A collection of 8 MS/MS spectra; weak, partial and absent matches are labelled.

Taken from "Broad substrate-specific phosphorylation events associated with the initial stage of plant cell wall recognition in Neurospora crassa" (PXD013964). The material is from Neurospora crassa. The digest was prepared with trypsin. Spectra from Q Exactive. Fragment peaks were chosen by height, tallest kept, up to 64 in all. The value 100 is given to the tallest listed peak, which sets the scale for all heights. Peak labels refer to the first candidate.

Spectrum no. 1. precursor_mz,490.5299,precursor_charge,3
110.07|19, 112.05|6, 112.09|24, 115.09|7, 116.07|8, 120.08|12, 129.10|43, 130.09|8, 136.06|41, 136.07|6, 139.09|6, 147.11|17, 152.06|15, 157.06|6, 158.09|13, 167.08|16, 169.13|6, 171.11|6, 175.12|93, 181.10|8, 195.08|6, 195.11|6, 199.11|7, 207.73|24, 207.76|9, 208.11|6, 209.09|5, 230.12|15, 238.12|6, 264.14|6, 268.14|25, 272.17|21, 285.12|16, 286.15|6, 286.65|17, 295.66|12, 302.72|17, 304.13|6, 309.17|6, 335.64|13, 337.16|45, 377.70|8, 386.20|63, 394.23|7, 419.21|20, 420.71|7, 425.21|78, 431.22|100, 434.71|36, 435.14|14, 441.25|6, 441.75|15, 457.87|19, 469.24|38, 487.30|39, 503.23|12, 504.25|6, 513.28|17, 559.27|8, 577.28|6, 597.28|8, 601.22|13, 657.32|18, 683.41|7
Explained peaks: 175.12 = y1; 386.20 = y6^2+; 337.16 = b3-98; 469.24 = y8-98^2+; 268.14 = b2; 112.09 = immonium R-17; 457.87 = precursor-98^3+; 657.32 = y5-17; 435.14 = b3; 158.09 = y1-17; 597.28 = internal-PPRMD; 420.71 = y7-98^2+
Leading candidate: [Gln->pyro-Glu]-QRS[Phospho]PS[Phospho]PPRMDR
Conf.: 99%
Molecular formula: C53H90N20O23P2S
Calculated monoisotopic mass: 1468.5684 Da
Explained intensity: 31%
Species: Neurospora crassa
Order not shown by the fragments: Q1-R2, P4-S5, P6-D10

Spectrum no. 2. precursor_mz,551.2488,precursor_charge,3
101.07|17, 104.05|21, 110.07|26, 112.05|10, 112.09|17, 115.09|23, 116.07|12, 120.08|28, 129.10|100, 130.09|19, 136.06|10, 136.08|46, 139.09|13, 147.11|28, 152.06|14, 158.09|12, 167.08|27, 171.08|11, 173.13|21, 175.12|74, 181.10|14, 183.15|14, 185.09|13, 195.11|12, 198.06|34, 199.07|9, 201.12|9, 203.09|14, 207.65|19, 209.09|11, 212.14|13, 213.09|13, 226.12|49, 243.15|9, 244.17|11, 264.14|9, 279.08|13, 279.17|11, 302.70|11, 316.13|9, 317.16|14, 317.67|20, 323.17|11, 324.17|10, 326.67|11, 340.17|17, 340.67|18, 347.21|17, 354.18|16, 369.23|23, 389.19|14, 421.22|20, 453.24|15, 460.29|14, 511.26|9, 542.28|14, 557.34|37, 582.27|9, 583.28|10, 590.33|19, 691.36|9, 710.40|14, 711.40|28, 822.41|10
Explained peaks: 175.12 = y1; 136.08 = immonium Y; 557.34 = y5; 101.07 = immonium Q; 347.21 = y3; 112.09 = immonium R-17; 460.29 = y4; 158.09 = y1-17; 279.17 = y5^2+; 199.07 = b2-18
Leading candidate: [Acetyl]-SSYDKYQT[Phospho]PLATR
Conf.: 60%
Other possibilities: [Acetyl]-SSYDKY[Phospho]QTPLATR (confidence 15%); [Acetyl]-SS[Phospho]YDKYQTPLATR (confidence 5%); [Acetyl]-SSY[Phospho]DKYQTPLATR (confidence 5%)
Species: Neurospora crassa

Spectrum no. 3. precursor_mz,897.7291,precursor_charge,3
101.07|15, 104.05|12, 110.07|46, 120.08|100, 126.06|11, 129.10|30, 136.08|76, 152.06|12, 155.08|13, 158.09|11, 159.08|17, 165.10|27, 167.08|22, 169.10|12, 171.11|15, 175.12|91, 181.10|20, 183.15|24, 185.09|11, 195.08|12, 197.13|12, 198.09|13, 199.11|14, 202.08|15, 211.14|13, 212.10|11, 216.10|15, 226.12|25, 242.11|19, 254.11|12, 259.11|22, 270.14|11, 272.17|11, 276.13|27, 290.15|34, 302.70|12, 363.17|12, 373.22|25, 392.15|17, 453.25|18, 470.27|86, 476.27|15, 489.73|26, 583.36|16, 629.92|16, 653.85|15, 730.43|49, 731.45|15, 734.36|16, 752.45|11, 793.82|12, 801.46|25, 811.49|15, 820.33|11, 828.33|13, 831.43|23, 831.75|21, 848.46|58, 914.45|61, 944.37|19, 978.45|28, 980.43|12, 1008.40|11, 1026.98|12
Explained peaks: 120.08 = immonium F; 175.12 = y1; 470.27 = y4; 730.43 = y6; 276.13 = b2; 373.22 = y3; 801.46 = y7; 259.11 = b2-17; 453.25 = y4-17; 583.36 = y5; 101.07 = immonium Q; 216.10 = internal-SAG; 198.09 = internal-SAG-18; 158.09 = y1-17
Leading candidate: FQSAGQS[Phospho]KASDDDDDELAFLPPTR via the M+1 peak
Conf.: 90%
Molecular formula: C111H169N30O46P
Calculated monoisotopic mass: 2689.1545 Da
Explained intensity: 34%
Order not shown by the fragments: F1-Q2, S3-L17, P22-T23

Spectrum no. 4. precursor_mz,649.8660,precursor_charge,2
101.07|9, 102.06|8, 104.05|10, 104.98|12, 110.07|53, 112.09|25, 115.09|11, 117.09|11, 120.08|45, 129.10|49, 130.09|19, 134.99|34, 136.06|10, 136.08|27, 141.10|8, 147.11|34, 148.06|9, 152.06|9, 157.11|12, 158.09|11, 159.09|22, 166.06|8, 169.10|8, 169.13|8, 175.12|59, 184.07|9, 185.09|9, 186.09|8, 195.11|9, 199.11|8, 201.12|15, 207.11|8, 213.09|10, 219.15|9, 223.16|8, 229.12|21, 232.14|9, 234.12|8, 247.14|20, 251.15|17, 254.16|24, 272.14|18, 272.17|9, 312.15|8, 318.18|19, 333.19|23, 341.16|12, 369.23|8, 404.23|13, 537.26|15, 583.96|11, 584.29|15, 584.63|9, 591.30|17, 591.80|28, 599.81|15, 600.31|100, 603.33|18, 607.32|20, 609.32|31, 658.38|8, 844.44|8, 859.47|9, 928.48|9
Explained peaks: 129.10 = y1-18; 147.11 = y1; 229.12 = b2; 130.09 = y1-17; 201.12 = a2; 844.44 = y8; 658.38 = y6
Leading candidate: IDLLDAPDVVTK
Conf.: 90%
Molecular formula: C58H99N13O20
Calculated monoisotopic mass: 1297.7129 Da
Explained intensity: 14%
Species: Neurospora crassa
Order not shown by the fragments: I1-D2, D5-A6, P7-T11

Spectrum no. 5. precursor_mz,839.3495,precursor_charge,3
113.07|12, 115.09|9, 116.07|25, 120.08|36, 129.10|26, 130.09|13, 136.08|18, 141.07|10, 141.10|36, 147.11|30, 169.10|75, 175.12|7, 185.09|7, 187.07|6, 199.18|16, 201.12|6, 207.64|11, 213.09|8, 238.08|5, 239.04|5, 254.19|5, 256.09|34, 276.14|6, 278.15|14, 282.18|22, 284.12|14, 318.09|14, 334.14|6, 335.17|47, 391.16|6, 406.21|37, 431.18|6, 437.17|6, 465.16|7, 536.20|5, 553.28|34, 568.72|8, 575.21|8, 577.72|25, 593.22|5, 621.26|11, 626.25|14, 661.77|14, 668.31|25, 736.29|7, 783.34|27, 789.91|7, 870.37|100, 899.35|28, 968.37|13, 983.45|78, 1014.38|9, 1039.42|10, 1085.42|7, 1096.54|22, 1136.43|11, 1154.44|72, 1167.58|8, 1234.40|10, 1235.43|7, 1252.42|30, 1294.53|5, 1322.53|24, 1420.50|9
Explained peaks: 870.37 = y8; 983.45 = y9; 169.10 = internal-PA; 1154.44 = b10-98; 335.17 = y3; 406.21 = y4; 141.10 = internal-PA-28; 120.08 = immonium F; 553.28 = y5; 256.09 = b3-98; 1252.42 = b10; 147.11 = y1; 783.34 = y7; 129.10 = y1-18; 668.31 = y6; 577.72 = b10-98^2+; 1322.53 = b12-98; 282.18 = internal-PAI; 1096.54 = y10; 136.08 = immonium Y; 318.09 = internal-SDD; 626.25 = b11-98^2+; 278.15 = y2; 284.12 = internal-ADP; 661.77 = b12-98^2+; 968.37 = b8-98; 130.09 = y1-17; 1234.40 = b10-18; 141.07 = b2-98; 1039.42 = b9-98; 1420.50 = b12; 213.09 = internal-DP; 1167.58 = y11; 185.09 = internal-DP-28; 465.16 = internal-ADYD; 391.16 = internal-DFAG; 431.18 = internal-LSDD; 201.12 = internal-LS; 276.14 = internal-FAG; 334.14 = internal-DFA; 187.07 = internal-AD; 239.04 = b2
Leading candidate: S[Phospho]ADYDRYDADPAILSDDFAGMK
Conf.: 99%
Molecular formula: C105H155N26O42PS
Calculated monoisotopic mass: 2515.0251 Da
Explained intensity: 82%
Species: Neurospora crassa
Order not shown by the fragments: S1-A2, D3-D10

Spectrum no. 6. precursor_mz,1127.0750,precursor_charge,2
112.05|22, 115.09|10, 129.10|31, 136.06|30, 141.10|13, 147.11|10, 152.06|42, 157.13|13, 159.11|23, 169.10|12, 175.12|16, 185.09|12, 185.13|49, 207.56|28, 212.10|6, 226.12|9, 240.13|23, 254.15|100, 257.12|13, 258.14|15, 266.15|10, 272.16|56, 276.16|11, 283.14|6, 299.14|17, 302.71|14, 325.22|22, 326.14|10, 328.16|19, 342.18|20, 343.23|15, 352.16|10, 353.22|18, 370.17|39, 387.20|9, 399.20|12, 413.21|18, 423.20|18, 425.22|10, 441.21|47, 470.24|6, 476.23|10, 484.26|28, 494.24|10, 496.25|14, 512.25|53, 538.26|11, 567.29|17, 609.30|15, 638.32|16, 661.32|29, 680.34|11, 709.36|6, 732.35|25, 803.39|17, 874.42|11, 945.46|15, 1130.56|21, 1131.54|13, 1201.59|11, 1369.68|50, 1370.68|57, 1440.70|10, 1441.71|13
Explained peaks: 512.25 = y4; 129.10 = y1-18; 609.30 = y5; 399.20 = b4; 680.34 = y6; 147.11 = y1; 494.24 = y4-18
Leading candidate: AVNNLLNDLRT[Phospho]RLAPLAT[Phospho]K
Conf.: 85%
Other possibilities: PAPINT[Phospho]TLGRTRTPSIYSAR via the M+1 peak (confidence 5%)
Molecular formula: C91H163N29O33P2
Calculated monoisotopic mass: 2252.1443 Da
Explained intensity: 11%
Species: Neurospora crassa
Order not shown by the fragments: A1-N4, L5-L13, L16-T18

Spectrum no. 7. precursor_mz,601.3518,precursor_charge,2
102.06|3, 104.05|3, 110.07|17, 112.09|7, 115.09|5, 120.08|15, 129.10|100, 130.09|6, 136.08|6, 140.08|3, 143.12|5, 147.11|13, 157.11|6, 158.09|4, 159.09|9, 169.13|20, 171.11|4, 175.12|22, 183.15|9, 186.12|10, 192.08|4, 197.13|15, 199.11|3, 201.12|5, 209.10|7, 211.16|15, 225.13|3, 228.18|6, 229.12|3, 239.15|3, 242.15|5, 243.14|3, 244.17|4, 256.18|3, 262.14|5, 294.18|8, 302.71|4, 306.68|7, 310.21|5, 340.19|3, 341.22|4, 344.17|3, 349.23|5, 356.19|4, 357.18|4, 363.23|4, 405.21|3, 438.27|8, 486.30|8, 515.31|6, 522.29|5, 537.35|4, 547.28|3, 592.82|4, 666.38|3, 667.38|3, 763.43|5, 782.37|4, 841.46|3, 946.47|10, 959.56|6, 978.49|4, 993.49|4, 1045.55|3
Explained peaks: 129.10 = y1-18; 120.08 = immonium F; 147.11 = y1; 294.18 = y2; 959.56 = y8; 130.09 = y1-17; 763.43 = y6; 522.29 = y4; 405.21 = y3-18; 102.06 = immonium E; 225.13 = b3-18; 243.14 = b3
Leading candidate: GGKPVIQVEFK
Conf.: 90%
Molecular formula: C56H92N14O15
Calculated monoisotopic mass: 1200.6867 Da
Explained intensity: 35%
Species: Neurospora crassa
Order not shown by the fragments: G1-K3, P4-V5, I6-Q7, V8-E9

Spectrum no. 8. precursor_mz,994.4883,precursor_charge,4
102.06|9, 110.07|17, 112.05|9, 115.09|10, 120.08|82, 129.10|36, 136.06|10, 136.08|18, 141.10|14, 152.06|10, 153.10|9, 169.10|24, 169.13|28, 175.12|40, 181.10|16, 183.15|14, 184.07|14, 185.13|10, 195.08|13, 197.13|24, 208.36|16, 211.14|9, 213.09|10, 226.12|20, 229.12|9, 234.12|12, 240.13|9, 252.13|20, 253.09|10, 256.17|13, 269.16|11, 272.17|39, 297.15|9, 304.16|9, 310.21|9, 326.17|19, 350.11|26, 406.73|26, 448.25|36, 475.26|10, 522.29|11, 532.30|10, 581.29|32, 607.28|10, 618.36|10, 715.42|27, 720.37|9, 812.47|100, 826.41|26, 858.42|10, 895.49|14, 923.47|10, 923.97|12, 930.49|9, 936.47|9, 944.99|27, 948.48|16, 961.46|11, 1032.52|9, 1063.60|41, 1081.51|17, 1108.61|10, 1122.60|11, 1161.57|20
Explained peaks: 812.47 = y8; 120.08 = immonium F; 1063.60 = y11-98; 175.12 = y1; 448.25 = y9-98^2+; 581.29 = y11^2+; 169.13 = internal-PV-28; 715.42 = y7; 350.11 = internal-APT[Phospho]; 826.41 = b7; 406.73 = y8^2+; 169.10 = internal-PA; 197.13 = internal-PV; 1161.57 = y11; 1081.51 = b20^2+; 110.07 = immonium H; 948.48 = b18-98^2+; 895.49 = y9-98; 183.15 = internal-IP-28; 141.10 = internal-PA-28; 213.09 = internal-DP; 618.36 = y6; 185.13 = internal-AI; 532.30 = y11-98^2+; 923.47 = b8; 253.09 = internal-HD; 475.26 = b4; 858.42 = b16^2+; 310.21 = internal-PVI; 1032.52 = b20-98^2+; 211.14 = internal-IP; 102.06 = immonium E; 229.12 = internal-DL
Leading candidate: VDLFVHDPSEPAISHAPT[Phospho]PAPVIETIPAT[Phospho]PPASSVVR
Conf.: 45%
Other possibilities: VDLFVHDPS[Phospho]EPAISHAPTPAPVIETIPAT[Phospho]PPASSVVR (confidence 35%); VDLFVHDPSEPAIS[Phospho]HAPTPAPVIETIPAT[Phospho]PPASSVVR (confidence 10%)
Species: Neurospora crassa